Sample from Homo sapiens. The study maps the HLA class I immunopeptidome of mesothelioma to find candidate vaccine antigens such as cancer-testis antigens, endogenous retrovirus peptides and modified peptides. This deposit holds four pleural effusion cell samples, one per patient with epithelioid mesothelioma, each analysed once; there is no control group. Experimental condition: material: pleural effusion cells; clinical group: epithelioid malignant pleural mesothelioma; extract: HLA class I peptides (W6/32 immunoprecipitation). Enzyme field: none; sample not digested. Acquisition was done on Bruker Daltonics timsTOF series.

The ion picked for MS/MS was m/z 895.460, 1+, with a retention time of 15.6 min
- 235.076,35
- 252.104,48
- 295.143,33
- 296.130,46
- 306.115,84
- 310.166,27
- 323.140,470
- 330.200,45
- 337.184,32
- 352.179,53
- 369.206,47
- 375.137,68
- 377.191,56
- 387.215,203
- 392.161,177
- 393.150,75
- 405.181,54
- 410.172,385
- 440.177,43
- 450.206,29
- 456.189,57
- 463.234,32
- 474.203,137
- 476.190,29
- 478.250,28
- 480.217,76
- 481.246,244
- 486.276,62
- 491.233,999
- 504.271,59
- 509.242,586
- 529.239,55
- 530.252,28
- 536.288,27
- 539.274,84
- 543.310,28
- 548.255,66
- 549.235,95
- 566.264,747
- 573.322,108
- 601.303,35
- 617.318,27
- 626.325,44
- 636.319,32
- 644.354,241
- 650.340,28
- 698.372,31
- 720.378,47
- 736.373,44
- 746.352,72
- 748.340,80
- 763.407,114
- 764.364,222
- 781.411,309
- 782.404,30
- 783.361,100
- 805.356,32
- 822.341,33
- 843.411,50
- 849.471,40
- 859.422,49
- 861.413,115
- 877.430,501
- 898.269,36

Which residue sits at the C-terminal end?
Leucine or isoleucine, L/I.

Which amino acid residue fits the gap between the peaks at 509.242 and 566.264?
Delta = 57.022; match: glycine (G) (residue mass 57.021).

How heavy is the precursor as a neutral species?
The value is 894.453 Da, the product of (m/z − 1.00728) and 1.

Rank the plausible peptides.
1. NHASVGPTL (prob. 99%)

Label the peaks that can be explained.
y3+ +PTL	330.200
y4+ +G	387.215
y5+ +V	486.276
y6+ +S	573.322
y7+ +A	644.354
y8+ +H	781.411
b2+ +NH	252.104
b3+ +A	323.140
b4+ +S	410.172
b5+ +V	509.242
b6+ +G	566.264
b8+ +PT	764.364
y4-H2O+	369.206
y7-H2O+	626.325
y8-H2O+	763.407
b4-H2O+	392.161
b4-NH3+	393.150
b5-H2O+	491.233
b6-H2O+	548.255
b6-NH3+	549.235
b8-H2O+	746.352
a3+	295.143
a5+	481.246
a8+	736.373
prec-H2O+	877.430
int HAS	296.130
y8+ isotope	782.404